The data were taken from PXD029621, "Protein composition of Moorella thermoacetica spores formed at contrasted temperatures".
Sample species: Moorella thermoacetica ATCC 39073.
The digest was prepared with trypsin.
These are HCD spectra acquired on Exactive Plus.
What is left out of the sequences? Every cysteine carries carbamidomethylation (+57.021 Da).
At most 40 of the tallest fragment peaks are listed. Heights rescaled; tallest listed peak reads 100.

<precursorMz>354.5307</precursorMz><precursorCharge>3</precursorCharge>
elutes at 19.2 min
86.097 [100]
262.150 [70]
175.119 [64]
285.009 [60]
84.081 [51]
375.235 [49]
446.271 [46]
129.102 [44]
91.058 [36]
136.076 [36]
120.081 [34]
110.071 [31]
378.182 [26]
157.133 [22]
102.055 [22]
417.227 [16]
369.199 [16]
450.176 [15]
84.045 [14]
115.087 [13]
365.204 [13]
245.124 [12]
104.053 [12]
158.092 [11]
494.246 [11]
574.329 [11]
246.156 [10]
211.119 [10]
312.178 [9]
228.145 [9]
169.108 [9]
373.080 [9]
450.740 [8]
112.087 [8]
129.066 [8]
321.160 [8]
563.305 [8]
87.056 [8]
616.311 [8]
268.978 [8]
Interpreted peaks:
84.045,immonium E-18
84.081,immonium K-17
86.097,immonium L/I
102.055,immonium E
104.053,immonium M
112.087,immonium R-17
129.066,int GA
158.092,y1-17
175.119,y1
245.124,y2-17
262.150,y2
375.235,y3
446.271,y4
574.329,y6
616.311,b6
Best candidate: VKEMGAAISR, confident, 98%
Precursor mass error: +0.3 ppm; Matched intensity: 51%; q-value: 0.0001